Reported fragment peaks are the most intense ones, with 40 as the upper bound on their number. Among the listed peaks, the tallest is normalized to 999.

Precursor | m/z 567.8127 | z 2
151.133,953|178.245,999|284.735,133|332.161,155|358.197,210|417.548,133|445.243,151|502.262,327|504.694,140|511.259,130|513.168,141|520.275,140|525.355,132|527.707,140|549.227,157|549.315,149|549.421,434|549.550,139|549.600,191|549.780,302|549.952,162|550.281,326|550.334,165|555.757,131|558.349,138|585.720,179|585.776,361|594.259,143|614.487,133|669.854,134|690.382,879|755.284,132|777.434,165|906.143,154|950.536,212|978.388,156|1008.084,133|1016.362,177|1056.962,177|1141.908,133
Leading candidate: SPFLGKFPEL
Posterior probability: 99%
Theoretical neutral mass: 1133.6121 Da
Precursor mass error: -1.1 ppm
Bonds covered: 5 of 9
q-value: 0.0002
Peak labels: 332.161 b(3), 358.197 y(3), 445.243 b(4), 502.262 b(5), 690.382 y(6), 777.434 b(7), 950.536 y(8)

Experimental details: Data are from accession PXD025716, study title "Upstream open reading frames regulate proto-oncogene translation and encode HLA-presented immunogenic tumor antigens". The sample was obtained from Homo sapiens. Conditions of this sample: material: CD34-enriched hematopoietic progenitor cells from mobilized blood; clinical group: benign (no hematological malignancy); extract: HLA class I peptides (W6/32 immunoaffinity); method: nano-LC-MS/MS, Orbitrap Fusion Lumos, CID, positive. The analysis was done without digesting the sample with a protease. The fragments were produced by CID.